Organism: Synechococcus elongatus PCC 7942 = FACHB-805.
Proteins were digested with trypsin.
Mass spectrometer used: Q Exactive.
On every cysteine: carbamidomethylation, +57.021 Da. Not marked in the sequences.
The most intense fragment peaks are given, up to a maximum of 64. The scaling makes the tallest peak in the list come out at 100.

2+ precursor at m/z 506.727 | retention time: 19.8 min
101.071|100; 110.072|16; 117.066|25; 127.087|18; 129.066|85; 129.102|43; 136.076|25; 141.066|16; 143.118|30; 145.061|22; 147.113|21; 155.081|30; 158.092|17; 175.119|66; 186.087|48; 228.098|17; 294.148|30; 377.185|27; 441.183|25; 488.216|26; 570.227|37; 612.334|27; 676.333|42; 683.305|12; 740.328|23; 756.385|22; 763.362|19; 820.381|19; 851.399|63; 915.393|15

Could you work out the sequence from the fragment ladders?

At charge 2+, a precursor m/z of 506.727 gives a neutral mass of 1011.439 Da.

y ions, from the C-terminus, starting at water plus a proton (19.018):
y1 147.113: +128.095 = K
y2 294.148: +147.035 = M(+15.99)
y3 441.183: +147.035 = M(+15.99)
y4 570.227: +129.044 = E
y5 683.305: +113.078 = L/I
y6 740.328: +57.023 = G
Beyond the last y ion, up to the whole peptide (MH+): 272.12 = a stretch that the mass alone does not identify

b-ion ladder, read starting at the N-terminus, from a single proton (1.007):
b ion 129.066: +128.059 = a mass that would fit Q, or A + G
b ion 186.087: +57.021 = G

Given the precursor mass, the b ion at 186.087 and the y ion at 740.328 break bonds that are 87.04 apart: S

These steps get as far as (128.059 Da)GSGLEM[+15.9949]M[+15.9949]K, leaving the gaps open. I and L are not distinguished.

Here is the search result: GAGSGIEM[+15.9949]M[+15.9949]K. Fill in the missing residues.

128.059 = GA (calculated 128.059)
Calculated mass 1011.437 Da; observed 1011.439 Da.

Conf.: 99%
Marked peaks: 101.071 [a(2)], 129.066 [b(2)], 186.087 [b(3)], 129.102 [y(1)-H2O], 676.333 [y(6)-CH4SO], 570.227 [y(4)], 294.148 [y(2)], 377.185 [y(3)-CH4SO], 441.183 [y(3)], 117.066 [internal-GS-CO], 740.328 [y(6)], 145.061 [internal-GS], 147.113 [y(1)], 820.381 [y(8)-CH4SO], 763.362 [y(7)-CH4SO], 158.092 [a(3)], 683.305 [y(5)]